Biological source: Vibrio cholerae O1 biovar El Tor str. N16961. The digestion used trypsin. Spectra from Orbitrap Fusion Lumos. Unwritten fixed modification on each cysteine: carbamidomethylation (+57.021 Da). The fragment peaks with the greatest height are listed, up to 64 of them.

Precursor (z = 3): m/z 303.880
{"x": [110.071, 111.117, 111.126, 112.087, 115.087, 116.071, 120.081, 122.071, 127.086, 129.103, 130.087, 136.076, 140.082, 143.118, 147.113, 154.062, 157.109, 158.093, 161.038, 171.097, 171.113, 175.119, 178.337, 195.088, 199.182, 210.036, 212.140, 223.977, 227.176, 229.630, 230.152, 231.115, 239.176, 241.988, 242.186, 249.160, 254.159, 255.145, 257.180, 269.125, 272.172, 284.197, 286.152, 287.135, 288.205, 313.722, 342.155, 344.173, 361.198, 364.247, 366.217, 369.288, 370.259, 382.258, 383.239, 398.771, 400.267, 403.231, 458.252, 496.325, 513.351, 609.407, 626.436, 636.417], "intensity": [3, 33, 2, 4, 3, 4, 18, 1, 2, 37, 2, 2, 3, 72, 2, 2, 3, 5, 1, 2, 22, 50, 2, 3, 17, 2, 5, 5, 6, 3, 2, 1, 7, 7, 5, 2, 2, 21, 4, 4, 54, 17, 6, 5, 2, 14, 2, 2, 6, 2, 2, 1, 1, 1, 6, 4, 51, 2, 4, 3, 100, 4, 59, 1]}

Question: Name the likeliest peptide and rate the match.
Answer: LGLLLKPR
Assignment confidence: 99%

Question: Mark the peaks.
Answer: 175.119: y1 +R, 272.172: y2 +P, 400.267: y3 +K, 513.351: y4 +L, 257.180: y4²⁺, 626.436: y5 +L, 313.722: y5²⁺, 370.259: y6²⁺ +L, 398.771: y7²⁺ +G, 171.113: b2 +LG, 284.197: b3 +L, 157.109: y1-H2O, 158.093: y1-NH3, 254.159: y2-H2O, 255.145: y2-NH3, 382.258: y3-H2O, 383.239: y3-NH3, 496.325: y4-NH3, 609.407: y5-NH3, 143.118: a2, 199.182: LL-CO internal, 227.176: LL internal, 242.186: LK internal, 112.087: immonium R-NH3